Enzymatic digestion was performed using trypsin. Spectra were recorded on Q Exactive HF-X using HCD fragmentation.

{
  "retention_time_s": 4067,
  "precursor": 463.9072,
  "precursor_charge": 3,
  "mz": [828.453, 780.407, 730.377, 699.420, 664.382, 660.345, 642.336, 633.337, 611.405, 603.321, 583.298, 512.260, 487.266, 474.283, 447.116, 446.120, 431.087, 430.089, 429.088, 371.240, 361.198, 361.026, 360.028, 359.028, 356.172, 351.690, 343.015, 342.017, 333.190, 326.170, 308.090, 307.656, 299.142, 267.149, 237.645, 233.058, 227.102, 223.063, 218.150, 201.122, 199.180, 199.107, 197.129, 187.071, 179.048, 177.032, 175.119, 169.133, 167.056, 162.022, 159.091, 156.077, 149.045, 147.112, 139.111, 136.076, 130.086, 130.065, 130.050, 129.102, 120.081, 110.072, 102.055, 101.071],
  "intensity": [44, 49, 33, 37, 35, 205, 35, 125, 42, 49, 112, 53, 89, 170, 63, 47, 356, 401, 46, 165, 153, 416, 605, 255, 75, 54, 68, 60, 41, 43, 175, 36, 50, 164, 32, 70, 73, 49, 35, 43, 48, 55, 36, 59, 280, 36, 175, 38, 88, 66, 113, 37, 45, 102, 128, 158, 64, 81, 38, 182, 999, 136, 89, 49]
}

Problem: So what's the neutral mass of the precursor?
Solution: 1388.700 Da = 3 × (m/z − 1.00728).

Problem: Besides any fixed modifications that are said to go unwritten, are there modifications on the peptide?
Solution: No, nothing to report.

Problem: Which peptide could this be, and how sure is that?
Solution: AFHVGAFGELWR
How sure: very high, 99%

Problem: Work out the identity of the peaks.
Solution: 102.055 is immonium E, 110.072 is immonium H, 120.081 is immonium F, 159.091 is immonium W, 175.119 is y1, 237.645 is y3++, 356.172 is b3, 361.198 is y2, 474.283 is y3, 512.260 is b5, 583.298 is b6, 603.321 is y4, 642.336 is y5-H2O, 660.345 is y5